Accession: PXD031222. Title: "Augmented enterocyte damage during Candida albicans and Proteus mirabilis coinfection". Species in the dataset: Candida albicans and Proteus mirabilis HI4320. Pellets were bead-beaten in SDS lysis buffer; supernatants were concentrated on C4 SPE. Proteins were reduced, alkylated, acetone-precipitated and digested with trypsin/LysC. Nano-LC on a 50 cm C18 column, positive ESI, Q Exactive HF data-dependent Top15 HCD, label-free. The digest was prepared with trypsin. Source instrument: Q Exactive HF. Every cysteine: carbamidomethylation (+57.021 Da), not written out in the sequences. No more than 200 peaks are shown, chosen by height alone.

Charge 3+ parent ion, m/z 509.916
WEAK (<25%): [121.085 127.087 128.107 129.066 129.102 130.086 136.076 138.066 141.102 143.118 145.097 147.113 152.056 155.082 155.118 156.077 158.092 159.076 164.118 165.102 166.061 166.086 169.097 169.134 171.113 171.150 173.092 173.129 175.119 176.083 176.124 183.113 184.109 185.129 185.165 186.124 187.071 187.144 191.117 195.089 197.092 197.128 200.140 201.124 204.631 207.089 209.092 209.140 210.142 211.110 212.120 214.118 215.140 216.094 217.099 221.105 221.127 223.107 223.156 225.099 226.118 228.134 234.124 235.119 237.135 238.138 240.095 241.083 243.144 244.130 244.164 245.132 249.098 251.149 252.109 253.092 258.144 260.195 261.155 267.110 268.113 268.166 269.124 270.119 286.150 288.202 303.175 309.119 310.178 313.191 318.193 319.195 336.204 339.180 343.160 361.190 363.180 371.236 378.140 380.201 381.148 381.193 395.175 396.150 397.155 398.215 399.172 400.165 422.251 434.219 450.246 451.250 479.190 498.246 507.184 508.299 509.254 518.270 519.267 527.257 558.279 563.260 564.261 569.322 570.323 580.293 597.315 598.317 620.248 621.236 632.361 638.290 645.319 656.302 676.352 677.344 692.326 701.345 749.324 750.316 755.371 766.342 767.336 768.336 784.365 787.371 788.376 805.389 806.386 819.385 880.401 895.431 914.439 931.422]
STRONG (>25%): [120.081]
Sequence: HVVNFFQEEHNK (prob. 0.99)
Modified residues: none
Monoisotopic mass: 1526.7266 Da
Bond coverage: 10 of 11
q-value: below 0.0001
Neutral mass: 1526.726 Da
Annotated peaks: y1 at 147.113 | y2 at 261.155 | y3 at 398.215 | y4 at 527.257 | y5 at 656.302 | y6 at 784.365 | y7 at 931.422 | b2 at 237.135 | b3 at 336.204 | b4 at 450.246 | b5 at 597.315 | y1-H2O at 129.102 | y1-NH3 at 130.086 | y2-H2O at 243.144 | y2-NH3 at 244.130 | y3-H2O at 380.201 | y5-H2O at 638.290 | y6-H2O at 766.342 | y6-NH3 at 767.336 | b3-H2O at 318.193 | b5-NH3 at 580.293 | a2 at 209.140 | a4 at 422.251 | a5 at 569.322 | int(VN-CO) at 186.124 | int(VN) at 214.118 | int(EH-H2O) at 249.098 | int(HN) at 252.109 | int(EH) at 267.110 | int(VNF) at 361.190 | int(EEH-H2O) at 378.140 | int(EEH) at 396.150 | immonium F at 120.081 | immonium F+i at 121.085 | a2+i at 210.142 | b2+i at 238.138 | y2-NH3+i at 245.132 | int(EH)+i at 268.113 | b3-H2O+i at 319.195 | b4+i at 451.250 | a5+i at 570.323 | b5+i at 598.317 | y6-NH3+i at 768.336